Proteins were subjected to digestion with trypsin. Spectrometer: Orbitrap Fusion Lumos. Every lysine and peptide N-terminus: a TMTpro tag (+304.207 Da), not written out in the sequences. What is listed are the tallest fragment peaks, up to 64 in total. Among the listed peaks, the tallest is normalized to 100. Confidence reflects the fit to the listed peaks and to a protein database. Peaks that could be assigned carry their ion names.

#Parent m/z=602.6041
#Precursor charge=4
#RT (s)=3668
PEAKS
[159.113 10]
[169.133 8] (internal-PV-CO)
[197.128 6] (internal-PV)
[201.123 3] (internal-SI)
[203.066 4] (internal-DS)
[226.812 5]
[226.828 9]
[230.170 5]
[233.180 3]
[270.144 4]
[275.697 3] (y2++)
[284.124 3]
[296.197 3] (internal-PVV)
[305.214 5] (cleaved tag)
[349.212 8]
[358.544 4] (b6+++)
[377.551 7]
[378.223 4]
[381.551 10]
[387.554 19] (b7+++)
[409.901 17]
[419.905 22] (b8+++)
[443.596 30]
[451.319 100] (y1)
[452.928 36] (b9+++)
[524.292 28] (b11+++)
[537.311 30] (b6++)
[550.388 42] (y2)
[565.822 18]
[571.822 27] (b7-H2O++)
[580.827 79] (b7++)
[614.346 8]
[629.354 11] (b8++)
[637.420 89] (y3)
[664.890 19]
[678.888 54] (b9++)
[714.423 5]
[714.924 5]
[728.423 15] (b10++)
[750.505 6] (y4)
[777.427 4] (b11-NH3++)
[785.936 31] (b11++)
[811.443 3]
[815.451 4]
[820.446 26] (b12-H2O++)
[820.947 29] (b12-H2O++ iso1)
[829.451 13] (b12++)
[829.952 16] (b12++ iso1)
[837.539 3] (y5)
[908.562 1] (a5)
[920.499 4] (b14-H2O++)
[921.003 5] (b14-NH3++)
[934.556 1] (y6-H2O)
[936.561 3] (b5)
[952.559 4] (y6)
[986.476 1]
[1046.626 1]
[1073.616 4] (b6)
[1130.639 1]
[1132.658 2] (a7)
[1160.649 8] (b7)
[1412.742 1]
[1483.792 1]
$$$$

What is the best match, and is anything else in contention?
- RVFQTHSPVVDSISVK - almost certain, 99%

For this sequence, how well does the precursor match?
m/z (calc) = 602.6043; error = -0.3 ppm.